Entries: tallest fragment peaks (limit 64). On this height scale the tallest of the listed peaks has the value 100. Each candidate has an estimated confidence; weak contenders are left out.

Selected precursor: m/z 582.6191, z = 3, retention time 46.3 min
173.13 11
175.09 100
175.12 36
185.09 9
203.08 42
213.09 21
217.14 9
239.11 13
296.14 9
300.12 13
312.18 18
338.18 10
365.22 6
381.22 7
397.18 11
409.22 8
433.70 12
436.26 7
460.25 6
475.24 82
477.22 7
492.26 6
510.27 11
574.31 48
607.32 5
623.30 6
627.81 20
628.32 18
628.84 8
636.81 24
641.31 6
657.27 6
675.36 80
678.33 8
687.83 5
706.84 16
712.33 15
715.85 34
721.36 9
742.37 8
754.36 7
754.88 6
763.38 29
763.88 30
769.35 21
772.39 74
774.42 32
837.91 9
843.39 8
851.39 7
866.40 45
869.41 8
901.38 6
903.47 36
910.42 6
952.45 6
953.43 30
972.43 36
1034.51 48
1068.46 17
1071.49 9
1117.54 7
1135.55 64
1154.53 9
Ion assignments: {"175.12": "y1", "312.18": "y2", "475.24": "y3", "574.31": "y4", "675.36": "y5", "338.18": "y5++", "774.42": "y6", "903.47": "y7", "1034.51": "y8", "1135.55": "y9", "636.81": "y10++", "715.85": "y12++", "772.39": "y13++", "837.91": "y14++", "203.08": "b2", "843.39": "b8", "972.43": "b9", "1071.49": "b10", "1117.54": "y9-H2O", "627.81": "y10-H2O++", "678.33": "y11-H2O++", "706.84": "y12-H2O++", "763.38": "y13-H2O++", "1154.53": "b11-H2O", "175.09": "a2", "239.11": "int. TH", "296.14": "int. GTH", "397.18": "int. GTHT", "409.22": "int. LGTH", "763.88": "y13-H2O++ isotope"}
ID: AMLGTHTMEVTVYHR
Certainty: secure
Matched intensity: 72%
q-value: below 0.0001
Species: Homo sapiens
Order taken from the database: G4-T5

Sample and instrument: Sample origin: Homo sapiens. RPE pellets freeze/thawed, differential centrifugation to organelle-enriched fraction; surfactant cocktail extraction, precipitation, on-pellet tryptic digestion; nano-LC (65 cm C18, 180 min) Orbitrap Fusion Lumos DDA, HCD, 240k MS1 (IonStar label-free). The proteins were cleaved with trypsin. Measurements were performed with Orbitrap Fusion Lumos as the instrument.